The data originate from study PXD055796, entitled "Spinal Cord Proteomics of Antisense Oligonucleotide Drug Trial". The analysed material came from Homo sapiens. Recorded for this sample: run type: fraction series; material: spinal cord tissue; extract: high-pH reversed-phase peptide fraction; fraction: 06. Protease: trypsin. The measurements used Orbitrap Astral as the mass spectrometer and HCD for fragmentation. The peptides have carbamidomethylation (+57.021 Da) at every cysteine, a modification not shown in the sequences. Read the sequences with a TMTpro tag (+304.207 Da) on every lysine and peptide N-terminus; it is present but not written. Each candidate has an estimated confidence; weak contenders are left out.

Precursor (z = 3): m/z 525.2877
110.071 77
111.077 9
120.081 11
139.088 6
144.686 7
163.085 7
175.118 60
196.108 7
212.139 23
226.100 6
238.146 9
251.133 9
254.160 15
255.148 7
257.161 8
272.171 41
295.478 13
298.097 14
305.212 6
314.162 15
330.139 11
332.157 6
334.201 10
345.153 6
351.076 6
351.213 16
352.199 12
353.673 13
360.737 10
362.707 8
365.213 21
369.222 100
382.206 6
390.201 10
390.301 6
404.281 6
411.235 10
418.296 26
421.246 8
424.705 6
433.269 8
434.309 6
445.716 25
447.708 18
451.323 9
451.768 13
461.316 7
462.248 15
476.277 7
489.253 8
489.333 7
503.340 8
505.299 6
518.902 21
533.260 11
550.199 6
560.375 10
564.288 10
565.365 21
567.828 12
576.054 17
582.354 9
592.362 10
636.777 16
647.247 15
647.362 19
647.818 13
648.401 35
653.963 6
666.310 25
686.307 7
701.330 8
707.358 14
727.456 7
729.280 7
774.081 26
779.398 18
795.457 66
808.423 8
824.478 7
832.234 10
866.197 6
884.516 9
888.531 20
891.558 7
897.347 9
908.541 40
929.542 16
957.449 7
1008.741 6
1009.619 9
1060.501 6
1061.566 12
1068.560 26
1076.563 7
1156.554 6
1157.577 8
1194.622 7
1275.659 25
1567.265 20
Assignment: LFTELCHPPR
Probability: 0.99
PTMs: only the fixed ones; Formula: C65[13C]7H113N17[15N]2O18S; Monoisotopic mass: 1572.8407 Da; Explained intensity: 46%; Protein: WD repeat and FYVE domain-containing protein 3 (WDFY3, Q8IZQ1); Position in protein: 31-40
Matched peaks: 369.222: y3 | 110.071: H immonium | 795.457: b4 | 175.118: y1 | 272.171: y2 | 908.541: b5 | 648.401: b3-H2O | 418.296: b1 | 1068.560: b6 | 445.716: y7-H2O 2+ | 666.310: y5 | 565.365: b2 | 779.398: y6 | 351.213: y3-H2O | 254.160: y2-H2O | 298.097: CH internal | 352.199: y3-NH3 | 120.081: F immonium | 390.201: y6 2+ | 489.253: y4-NH3 | 255.148: y2-NH3 | 305.212: whole tag | 1156.554: y9 | 390.301: a1